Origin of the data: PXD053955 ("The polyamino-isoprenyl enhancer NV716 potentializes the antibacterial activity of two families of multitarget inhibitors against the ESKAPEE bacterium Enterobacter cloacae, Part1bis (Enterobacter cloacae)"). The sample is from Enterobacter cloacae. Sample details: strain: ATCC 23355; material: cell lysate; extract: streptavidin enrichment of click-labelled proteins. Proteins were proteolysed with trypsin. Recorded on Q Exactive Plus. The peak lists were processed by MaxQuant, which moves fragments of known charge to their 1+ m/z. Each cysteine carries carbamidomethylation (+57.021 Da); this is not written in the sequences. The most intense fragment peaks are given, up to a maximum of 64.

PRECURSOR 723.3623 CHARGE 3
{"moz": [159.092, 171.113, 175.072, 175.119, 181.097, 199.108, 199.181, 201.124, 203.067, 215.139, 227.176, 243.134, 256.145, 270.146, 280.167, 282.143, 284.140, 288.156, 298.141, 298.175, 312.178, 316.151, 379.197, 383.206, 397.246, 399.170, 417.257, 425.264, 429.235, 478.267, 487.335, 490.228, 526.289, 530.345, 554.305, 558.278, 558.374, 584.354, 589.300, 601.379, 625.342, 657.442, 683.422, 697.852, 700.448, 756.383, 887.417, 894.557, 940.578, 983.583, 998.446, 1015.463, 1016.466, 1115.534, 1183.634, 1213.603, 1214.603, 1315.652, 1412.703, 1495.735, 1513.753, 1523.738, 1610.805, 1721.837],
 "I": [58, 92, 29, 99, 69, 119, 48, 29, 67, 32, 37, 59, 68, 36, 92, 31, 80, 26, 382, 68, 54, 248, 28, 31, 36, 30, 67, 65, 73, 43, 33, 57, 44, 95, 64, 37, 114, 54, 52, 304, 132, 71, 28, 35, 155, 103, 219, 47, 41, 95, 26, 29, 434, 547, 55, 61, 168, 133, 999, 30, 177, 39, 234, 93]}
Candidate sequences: {"DSLLEPTPTVVEMMAELHR": "high"}
PTMs: none
Elemental formula: C93H154N24O31S2
Calculated monoisotopic mass: 2167.0653 Da
Error: -0.1 ppm
Matched intensity: 74%
Cleavages seen: 17 of 18
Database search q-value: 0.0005
Peaks accounted for: 175.119 (y1+); 312.178 (y2+); 425.264 (y3+); 554.305 (y4+); 625.342 (y5+); 887.417 (y7+); 1016.466 (y8+); 1115.534 (y9+); 1214.603 (y10+); 1315.652 (y11+); 1513.753 (y13+); 1610.805 (y14+); 203.067 (b2+); 316.151 (b3+); 429.235 (b4+); 558.278 (b5+); 756.383 (b7+); 1412.703 (b13+); 697.852 (y12-H2O++); 1495.735 (y13-H2O+); 1721.837 (y15-H2O+); 298.141 (b3-H2O+); 175.072 (a2+); 288.156 (a3+); 171.113 (PT-CO internal); 181.097 (PT-H2O internal); 199.108 (PT internal); 199.181 (LL-CO internal); 201.124 (SL internal); 215.139 (LE-CO internal); 227.176 (LL internal); 243.134 (LE internal); 280.167 (PTV-H2O internal); 298.175 (PTV internal); 397.246 (PTVV internal); 526.289 (PTVVE internal)